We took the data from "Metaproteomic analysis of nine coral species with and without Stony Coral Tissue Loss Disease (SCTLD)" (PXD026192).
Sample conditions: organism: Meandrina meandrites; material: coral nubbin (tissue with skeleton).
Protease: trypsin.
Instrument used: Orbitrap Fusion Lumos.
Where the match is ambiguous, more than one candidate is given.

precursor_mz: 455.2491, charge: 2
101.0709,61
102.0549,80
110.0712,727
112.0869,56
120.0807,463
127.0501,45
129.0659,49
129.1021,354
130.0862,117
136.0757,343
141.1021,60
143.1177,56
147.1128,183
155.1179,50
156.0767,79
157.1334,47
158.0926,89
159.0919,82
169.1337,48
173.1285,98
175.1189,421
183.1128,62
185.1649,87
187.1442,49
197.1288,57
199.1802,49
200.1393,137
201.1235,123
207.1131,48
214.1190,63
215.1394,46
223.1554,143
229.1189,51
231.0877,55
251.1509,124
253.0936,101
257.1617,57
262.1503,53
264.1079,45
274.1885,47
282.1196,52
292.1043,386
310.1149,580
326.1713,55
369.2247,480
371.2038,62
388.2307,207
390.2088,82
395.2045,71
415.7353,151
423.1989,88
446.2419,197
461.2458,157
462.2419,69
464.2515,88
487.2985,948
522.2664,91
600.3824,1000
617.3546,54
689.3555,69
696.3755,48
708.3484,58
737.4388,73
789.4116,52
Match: GDHLVNVR
How sure: 0.99
Next best: nothing close
Modified residues: none
Molecular formula: C38H64N14O12
Error: +0.9 ppm
Share of listed intensity explained: 60%
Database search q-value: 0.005
Precursor neutral mass: 908.484 Da
Peak annotations: [(175.1189, "y1"), (274.1885, "y2"), (388.2307, "y3"), (487.2985, "y4"), (600.3824, "y5"), (737.4388, "y6"), (369.2247, "y6(2+)"), (310.1149, "b3"), (423.1989, "b4"), (522.2664, "b5"), (158.0926, "y1-NH3"), (257.1617, "y2-NH3"), (371.2038, "y3-NH3"), (292.1043, "b3-H2O"), (282.1196, "a3"), (395.2045, "a4"), (446.2419, "p-H2O(2+)"), (214.1190, "internal VN"), (223.1554, "internal HL-CO"), (251.1509, "internal HL"), (253.0936, "internal DH"), (110.0712, "imm H"), (112.0869, "imm R-NH3")]